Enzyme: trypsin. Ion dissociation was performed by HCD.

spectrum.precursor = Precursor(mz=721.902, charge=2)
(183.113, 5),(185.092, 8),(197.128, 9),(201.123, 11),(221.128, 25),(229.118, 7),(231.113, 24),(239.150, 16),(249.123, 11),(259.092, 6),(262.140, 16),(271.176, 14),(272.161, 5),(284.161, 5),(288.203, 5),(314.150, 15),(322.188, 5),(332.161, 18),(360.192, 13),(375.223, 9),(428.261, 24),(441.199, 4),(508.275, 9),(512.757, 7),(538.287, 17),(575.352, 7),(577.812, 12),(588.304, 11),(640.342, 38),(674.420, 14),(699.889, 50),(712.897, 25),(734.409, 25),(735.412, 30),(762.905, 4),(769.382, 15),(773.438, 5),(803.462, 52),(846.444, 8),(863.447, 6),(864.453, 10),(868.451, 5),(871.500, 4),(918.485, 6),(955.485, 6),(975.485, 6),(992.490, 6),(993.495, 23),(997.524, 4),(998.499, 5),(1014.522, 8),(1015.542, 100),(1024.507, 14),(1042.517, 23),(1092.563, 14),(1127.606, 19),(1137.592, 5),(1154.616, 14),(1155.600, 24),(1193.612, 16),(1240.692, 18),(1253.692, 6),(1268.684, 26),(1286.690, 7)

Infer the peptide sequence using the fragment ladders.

The neutral mass calculated from the precursor m/z 721.902 and charge 2+ is 1441.789 Da.

The y series goes from the C-terminus, and its starting value is water plus a proton (19.018):
y2 288.203: +269.185 = possibly L/I + R
y(n) 575.352: +287.149 = possibly M + R
y(n) 674.420: +99.068 = V
y(n) 803.462: +129.042 = E
y(n) 918.485: +115.023 = D
y(n) 1015.542: +97.057 = P
Delta (MH+ - last y): 427.25 = a stretch of undetermined residues

b series, reading in from the N-terminus, initial value a proton (1.007):
b(n) 272.161: +271.154 = a stretch of undetermined residues
b(n) 428.261: +156.100 = R
b(n) 640.342: +212.081 = possibly D + P
b(n) 769.382: +129.040 = E
b(n) 868.451: +99.069 = V
b(n) 955.485: +87.034 = S
b(n) 1042.517: +87.032 = S
b(n) 1155.600: +113.083 = L/I
b(n) 1268.684: +113.084 = L/I
Final b -> MH+ less water: 156.10 = R

Sequence with mass gaps: <gap 271.154>RPDEVSSLLR. Any L could be I.

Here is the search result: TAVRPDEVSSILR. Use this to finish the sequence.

TAV accounts for the 271.154 gap (calc. 271.153).
Calculated mass 1441.789 Da; observed 1441.789 Da.

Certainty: 99%
What each peak is: 183.11 is internal SI-H2O, 201.12 is internal SI, 229.12 is internal EV, 271.18 is y2-NH3, 272.16 is b3, 288.20 is y2, 428.26 is b4, 441.20 is internal PDEV, 508.28 is y9(2+), 512.76 is b10-H2O(2+), 575.35 is y5, 577.81 is y10-NH3(2+), 640.34 is b6, 674.42 is y6, 712.90 is parent-H2O(2+), 769.38 is b7, 803.46 is y7, 868.45 is b8, 918.49 is y8, 955.49 is b9, 997.52 is y9-H2O, 1014.52 is a10, 1015.54 is y9, 1024.51 is b10-H2O, 1042.52 is b10, 1127.61 is a11, 1137.59 is b11-H2O, 1154.62 is y10-NH3, 1155.60 is b11, 1240.69 is a12, 1253.69 is y11-NH3, 1268.68 is b12